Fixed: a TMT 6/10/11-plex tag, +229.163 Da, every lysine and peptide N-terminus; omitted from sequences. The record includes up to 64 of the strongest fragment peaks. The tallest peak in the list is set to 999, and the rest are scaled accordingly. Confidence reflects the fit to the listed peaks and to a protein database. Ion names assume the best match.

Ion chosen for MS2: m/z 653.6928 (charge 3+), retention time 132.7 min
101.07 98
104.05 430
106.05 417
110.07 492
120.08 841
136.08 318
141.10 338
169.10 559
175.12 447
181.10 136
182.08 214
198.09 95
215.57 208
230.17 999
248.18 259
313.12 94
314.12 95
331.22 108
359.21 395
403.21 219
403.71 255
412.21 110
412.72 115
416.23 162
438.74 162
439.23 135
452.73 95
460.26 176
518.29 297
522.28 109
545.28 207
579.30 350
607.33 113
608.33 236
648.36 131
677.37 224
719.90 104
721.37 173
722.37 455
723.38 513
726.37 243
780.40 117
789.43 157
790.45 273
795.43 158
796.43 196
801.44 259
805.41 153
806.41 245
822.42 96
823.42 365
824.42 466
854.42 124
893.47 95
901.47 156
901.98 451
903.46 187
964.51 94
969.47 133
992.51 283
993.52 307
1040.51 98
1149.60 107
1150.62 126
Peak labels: [(175.12, "y1"), (439.23, "y3"), (359.21, "b1"), (522.28, "b2"), (579.30, "b3"), (726.37, "b4"), (854.42, "b5"), (677.37, "y5-NH3"), (790.45, "y6-NH3"), (331.22, "a1"), (101.07, "Q immonium"), (120.08, "F immonium"), (136.08, "Y immonium"), (230.17, "tag ion")]
Top candidate: EYGFQNALIVRYTR (prob. 0.99)
Formula: C87[13C]4H140N23[15N]O24
Mass error: -0.6 ppm
Explained intensity: 30%
Backbone bonds with an ion: 7 of 13
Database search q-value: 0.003
Species: Bos taurus
Neutral mass: 1958.057 Da
Specificity: one end was not made by the enzyme
Order taken from the database: N6-R11, Y12-T13

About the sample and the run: The sample is from Homo sapiens. Recorded for this sample: strain: SK-MEL-28; material: cultured cells; extract: MHC class I immunoprecipitated peptides. The peptides result from digestion with trypsin. How were the spectra acquired? On Q Exactive HF, using HCD.